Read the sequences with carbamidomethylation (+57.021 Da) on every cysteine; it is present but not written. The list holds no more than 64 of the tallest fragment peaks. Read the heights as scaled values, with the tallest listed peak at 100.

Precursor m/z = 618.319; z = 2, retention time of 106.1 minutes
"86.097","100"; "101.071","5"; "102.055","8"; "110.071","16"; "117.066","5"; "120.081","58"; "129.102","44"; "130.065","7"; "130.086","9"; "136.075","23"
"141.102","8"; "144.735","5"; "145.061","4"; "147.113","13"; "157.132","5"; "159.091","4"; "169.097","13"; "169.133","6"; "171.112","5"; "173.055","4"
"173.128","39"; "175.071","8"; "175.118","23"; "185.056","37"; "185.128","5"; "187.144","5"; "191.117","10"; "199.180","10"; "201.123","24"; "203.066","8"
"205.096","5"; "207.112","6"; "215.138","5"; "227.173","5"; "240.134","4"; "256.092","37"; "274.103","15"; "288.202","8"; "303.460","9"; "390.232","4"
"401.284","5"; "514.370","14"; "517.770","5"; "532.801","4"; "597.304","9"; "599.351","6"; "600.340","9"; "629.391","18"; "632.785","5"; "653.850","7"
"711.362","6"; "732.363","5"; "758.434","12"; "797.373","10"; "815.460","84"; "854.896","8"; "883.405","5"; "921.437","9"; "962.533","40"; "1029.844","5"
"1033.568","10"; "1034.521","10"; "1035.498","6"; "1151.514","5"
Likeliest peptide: DSAFGEDIILR (almost certain)
Chemical formula: C54H86N14O19; Calculated mass: 1234.6194 Da; Taxon: Bacillus atrophaeus; Order not fixed by the main ion series: D1-S2
Ions assigned:
mz,ion
86.097,L/I immonium
815.460,y7
120.081,F immonium
962.533,y8
256.092,b3-H2O
185.056,b2-H2O
175.118,y1
629.391,y5
274.103,b3
514.370,y4
758.434,y6
199.180,int II-CO
1033.568,y9
288.202,y2
175.071,a2
102.055,E immonium
203.066,b2
401.284,y3
227.173,int II
205.096,int FG

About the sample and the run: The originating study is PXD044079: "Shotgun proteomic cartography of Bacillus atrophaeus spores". Organism(s): Bacillus atrophaeus ATCC 9372. Experimental condition: strain: ATCC 9372; material: spores; extract: SDS-PAGE single band, trypsin digest. The protease used was trypsin. Acquisition instrument: Q Exactive HF.